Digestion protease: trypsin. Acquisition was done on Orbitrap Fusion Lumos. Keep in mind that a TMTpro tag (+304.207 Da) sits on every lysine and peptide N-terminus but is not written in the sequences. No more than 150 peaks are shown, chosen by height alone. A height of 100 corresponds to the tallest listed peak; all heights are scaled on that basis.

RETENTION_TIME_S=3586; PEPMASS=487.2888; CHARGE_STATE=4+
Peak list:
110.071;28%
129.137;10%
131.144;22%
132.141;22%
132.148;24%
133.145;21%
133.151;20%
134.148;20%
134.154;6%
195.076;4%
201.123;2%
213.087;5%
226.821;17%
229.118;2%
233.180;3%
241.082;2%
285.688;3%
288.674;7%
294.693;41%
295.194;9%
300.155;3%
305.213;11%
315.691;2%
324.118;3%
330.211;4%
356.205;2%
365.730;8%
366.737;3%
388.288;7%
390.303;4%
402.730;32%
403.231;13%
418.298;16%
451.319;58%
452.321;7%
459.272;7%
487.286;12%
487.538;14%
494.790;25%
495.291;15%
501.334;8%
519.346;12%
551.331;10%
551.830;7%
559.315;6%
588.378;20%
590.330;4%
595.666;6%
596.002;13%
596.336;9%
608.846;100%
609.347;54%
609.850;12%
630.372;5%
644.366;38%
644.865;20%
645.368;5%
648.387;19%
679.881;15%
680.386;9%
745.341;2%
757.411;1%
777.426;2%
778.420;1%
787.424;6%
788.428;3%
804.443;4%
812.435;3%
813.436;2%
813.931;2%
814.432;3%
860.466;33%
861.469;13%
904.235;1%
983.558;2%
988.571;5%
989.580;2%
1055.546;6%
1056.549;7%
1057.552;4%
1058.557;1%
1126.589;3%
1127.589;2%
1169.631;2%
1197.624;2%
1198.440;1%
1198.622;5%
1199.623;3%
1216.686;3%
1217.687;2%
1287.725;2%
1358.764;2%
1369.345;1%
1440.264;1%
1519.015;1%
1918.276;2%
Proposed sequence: RDIDLALDAAHK (confident, 99%)
Monoisotopic mass: 1945.1242 Da | Precursor error: +1.0 ppm | Backbone bonds with an ion: 9 of 11 | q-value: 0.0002 | Order taken from the database: R1-D2, I3-D4
Fragment annotation: imm. H 110.071, reporter 129.137, reporter 131.144, reporter 132.141, reporter 132.148, reporter 133.145, reporter 133.151, reporter 134.148, reporter 134.154, internal DI-28 201.123, internal DI 229.118, b2(2+) 288.674, y2(2+) 294.693, y2(2+) M+1 295.194, internal DLA 300.155, intact tag 305.213, y3(2+) 330.211, y4(2+) 365.730, b4(2+) 402.730, b4(2+) M+1 403.231, y1 451.319, y1 M+1 452.321, b5(2+) 459.272, prec(4+) 487.286, prec(4+) M+1 487.538, b6(2+) 494.790, b6(2+) M+1 495.291, b7(2+) 551.331, b7(2+) M+1 551.830, b2-17 559.315, y2 588.378, b8(2+) 608.846, b8(2+) M+1 609.347, b8(2+) M+2 609.850, b9(2+) 644.366, b9(2+) M+1 644.865, b9(2+) M+2 645.368, b10(2+) 679.881, b10(2+) M+1 680.386, b4-17 787.424, b4-17 M+1 788.428, b6 988.571, b6 M+1 989.580, b8 1216.686, b8 M+1 1217.687, b9 1287.725, b10 1358.764